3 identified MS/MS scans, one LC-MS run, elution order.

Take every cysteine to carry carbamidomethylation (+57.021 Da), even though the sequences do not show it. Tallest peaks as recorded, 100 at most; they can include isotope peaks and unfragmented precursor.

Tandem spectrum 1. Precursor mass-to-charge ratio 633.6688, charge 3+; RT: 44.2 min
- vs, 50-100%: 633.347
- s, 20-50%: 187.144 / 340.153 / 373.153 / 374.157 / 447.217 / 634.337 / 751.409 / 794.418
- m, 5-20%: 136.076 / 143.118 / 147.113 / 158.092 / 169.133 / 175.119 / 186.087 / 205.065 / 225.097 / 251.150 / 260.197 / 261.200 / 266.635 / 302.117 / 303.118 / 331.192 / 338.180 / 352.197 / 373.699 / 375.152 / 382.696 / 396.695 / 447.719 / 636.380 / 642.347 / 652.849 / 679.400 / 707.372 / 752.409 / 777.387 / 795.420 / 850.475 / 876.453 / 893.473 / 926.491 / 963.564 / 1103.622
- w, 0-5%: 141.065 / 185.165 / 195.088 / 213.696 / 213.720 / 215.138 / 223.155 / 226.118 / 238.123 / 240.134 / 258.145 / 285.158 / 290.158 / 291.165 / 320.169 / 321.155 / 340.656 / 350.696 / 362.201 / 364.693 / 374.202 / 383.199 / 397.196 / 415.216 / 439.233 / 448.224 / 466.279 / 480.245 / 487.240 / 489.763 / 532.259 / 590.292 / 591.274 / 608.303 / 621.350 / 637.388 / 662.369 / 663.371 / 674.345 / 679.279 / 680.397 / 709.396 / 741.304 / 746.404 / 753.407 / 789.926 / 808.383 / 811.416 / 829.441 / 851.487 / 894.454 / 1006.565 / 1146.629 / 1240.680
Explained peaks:
175.119,y1+
338.180,y2+
679.400,y5+
794.418,y6+
893.473,y7+
1006.565,y8+
674.345,y11++
215.138,b2+
352.197,b3+
439.233,b4+
746.404,b7+
373.699,b7++
447.217,b8++
158.092,y1-NH3+
320.169,y2-H2O+
321.155,y2-NH3+
662.369,y5-NH3+
777.387,y6-NH3+
876.453,y7-NH3+
1146.629,y10-CH4SO+
642.347,y11-CH4SO++
364.693,b7-H2O++
187.144,a2+
136.076,Imm-Y
374.202,b7++ M+1
447.719,b8++ M+1
448.224,b8++ M+2
663.371,y5-NH3+ M+1
680.397,y5+ M+1
795.420,y6+ M+1
Potential peptides:
1. TLHSIHGM(+15.99)IVDGLK(+43.01)YR [fairly confident, 90%]
PTMs: oxidation on M8 and carbamylation on K14; Taxon: Dreissena polymorpha

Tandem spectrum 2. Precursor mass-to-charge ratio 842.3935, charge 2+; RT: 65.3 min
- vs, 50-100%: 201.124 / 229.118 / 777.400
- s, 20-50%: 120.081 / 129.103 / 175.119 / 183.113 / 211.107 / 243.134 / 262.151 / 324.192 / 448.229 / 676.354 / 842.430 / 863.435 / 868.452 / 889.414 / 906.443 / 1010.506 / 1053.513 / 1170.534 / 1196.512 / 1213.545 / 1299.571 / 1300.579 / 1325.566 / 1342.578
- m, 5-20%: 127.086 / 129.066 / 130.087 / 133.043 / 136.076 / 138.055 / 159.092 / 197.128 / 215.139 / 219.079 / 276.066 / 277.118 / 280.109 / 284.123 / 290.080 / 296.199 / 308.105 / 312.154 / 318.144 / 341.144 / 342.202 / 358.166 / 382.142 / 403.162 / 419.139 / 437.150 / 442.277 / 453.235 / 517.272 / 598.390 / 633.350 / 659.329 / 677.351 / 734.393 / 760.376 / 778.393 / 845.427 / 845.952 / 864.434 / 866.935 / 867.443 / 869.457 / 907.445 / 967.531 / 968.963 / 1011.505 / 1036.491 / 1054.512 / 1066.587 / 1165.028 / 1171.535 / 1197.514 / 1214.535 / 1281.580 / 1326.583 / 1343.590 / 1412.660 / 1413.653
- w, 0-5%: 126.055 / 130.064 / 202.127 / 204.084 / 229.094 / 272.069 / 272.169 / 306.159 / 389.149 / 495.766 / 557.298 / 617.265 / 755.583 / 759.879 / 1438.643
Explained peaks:
175.119,y1+
262.151,y2+
448.229,y3+
676.354,y5+
777.400,y6+
906.443,y7+
1053.513,y8+
1213.545,y9+
1342.578,y10+
229.118,b2+
342.202,b3+
659.329,y5-NH3+
760.376,y6-NH3+
889.414,y7-NH3+
1036.491,y8-NH3+
1196.512,y9-NH3+
1325.566,y10-NH3+
1438.643,y11-NH3+
211.107,b2-H2O+
324.192,b3-H2O+
453.235,b4-H2O+
201.124,a2+
215.139,IE-CO internal
243.134,IE internal
272.069,EC-H2O internal
277.118,FE internal
280.109,CF-CO internal
290.080,EC internal
308.105,CF internal
403.162,IEC internal
419.139,ECF-H2O internal
437.150,ECF internal
120.081,Imm-F
133.043,Imm-C(cam)
159.092,Imm-W
202.127,a2+ M+1
677.351,y5+ M+1
907.445,y7+ M+1
1054.512,y8+ M+1
1197.514,y9-NH3+ M+1
1343.590,y10+ M+1
Potential peptides:
1. EVIECFETGK(+43.01)WSR [fairly confident, 90%]
PTMs: carbamylation on K10

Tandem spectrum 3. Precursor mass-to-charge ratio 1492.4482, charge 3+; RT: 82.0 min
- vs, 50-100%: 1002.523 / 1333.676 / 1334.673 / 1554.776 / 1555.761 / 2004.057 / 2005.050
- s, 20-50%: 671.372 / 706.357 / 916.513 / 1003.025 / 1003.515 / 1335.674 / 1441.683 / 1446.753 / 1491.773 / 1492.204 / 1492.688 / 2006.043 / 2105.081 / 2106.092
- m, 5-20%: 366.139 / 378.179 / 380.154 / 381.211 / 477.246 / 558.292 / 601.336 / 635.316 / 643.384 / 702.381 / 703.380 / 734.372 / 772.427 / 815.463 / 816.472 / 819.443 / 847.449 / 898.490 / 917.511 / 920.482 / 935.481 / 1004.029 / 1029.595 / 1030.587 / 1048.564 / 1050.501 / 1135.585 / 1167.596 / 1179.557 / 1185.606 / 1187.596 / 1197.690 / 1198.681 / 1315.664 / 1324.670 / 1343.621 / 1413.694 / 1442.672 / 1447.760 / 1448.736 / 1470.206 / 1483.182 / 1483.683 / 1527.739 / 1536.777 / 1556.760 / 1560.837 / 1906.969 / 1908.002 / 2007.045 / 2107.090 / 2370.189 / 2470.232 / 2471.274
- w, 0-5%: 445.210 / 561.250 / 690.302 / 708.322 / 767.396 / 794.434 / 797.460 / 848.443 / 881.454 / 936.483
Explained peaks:
378.179,y3+
477.246,y4+
635.316,y6+
706.357,y7+
819.443,y8+
920.482,y9+
1048.564,y10+
1135.585,y11+
1333.676,y13+
1446.753,y14+
1906.969,y18+
2004.057,y19+
1002.523,y19++
2105.081,y20+
561.250,b5+
708.322,b6+
935.481,b8+
1050.501,b9+
1179.557,b10+
1441.683,b12+
1554.776,b13+
2470.232,b21+
1315.664,y13-H2O+
690.302,b6-H2O+
1536.777,b13-H2O+
881.454,b15-H2O++
1448.736,b25-H2O++
1413.694,a12+
1491.773,prec+++
445.210,PPSY internal
558.292,PPSYL internal
601.336,PKFEV internal
671.372,PPSYLL internal
702.381,PKFEVT internal
703.380,PKFEVT internal M+1
936.483,b8+ M+1
1003.025,y19++ M+1
1334.673,y13+ M+1
1335.674,y13+ M+2
1447.760,y14+ M+1
2005.050,y19+ M+1
2006.043,y19+ M+2
2007.045,y19+ M+3
2106.092,y20+ M+1
2107.090,y20+ M+2
Potential peptides:
1. TETQTFKVDEYVLPKFEVTITPPSYLLPTSQTIAGTVCAK selected as M+2 [confident, 99%]
PTMs: only the fixed ones; Taxon: Dreissena polymorpha

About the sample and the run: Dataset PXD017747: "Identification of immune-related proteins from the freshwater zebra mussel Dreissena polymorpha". Sample from Dreissena polymorpha. Cleaved with trypsin. The instrument was Q Exactive HF.